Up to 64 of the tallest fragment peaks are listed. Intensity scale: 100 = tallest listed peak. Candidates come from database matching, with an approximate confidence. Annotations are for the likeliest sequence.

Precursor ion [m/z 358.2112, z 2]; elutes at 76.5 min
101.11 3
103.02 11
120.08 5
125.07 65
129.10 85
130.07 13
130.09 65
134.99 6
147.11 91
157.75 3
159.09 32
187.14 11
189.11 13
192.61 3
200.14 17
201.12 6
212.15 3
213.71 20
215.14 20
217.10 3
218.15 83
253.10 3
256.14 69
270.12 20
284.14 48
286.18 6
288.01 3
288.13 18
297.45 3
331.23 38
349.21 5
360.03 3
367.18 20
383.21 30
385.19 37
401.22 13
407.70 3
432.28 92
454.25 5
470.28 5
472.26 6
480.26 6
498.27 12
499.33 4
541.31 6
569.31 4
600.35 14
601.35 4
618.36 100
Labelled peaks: y(1) +K 147.11 | y(2) +A 218.15 | y(3) +L 331.23 | y(5) +AP 499.33 | b(2) +CL 217.10 | b(3) +A 288.13 | b(4) +P 385.19 | b(5) +L 498.27 | b(6) +A 569.31 | y(1)-H2O 129.10 | y(1)-NH3 130.09 | y(2)-H2O 200.14 | y(2)-NH3 201.12 | b(3)-H2O 270.12 | b(4)-H2O 367.18 | b(5)-H2O 480.26 | a(2) 189.11 | a(5) 470.28 | a(6) 541.31 | prec-H2O++ 349.21 | imm(K) 101.11
Potential peptides:
1) CLAPLAK, 95%
Modified residues: none; Chemical formula: C32H58N8O8S; Calculated monoisotopic mass: 714.4098 Da; Error: -2.8 ppm; Explained intensity: 48%; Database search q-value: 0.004; Precursor neutral mass: 714.408 Da; Cleavage: one end was not made by the enzyme; Order not fixed by the main ion series: C1-L2

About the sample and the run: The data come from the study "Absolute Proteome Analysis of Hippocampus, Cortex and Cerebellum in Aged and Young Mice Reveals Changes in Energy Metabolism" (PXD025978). Species of origin: Mus musculus. Conditions of this sample: strain: C57BL/10J; extract: SDS lysate, MED FASP LysC and trypsin digest. Protease used: trypsin. Measured on Q Exactive HF (HCD).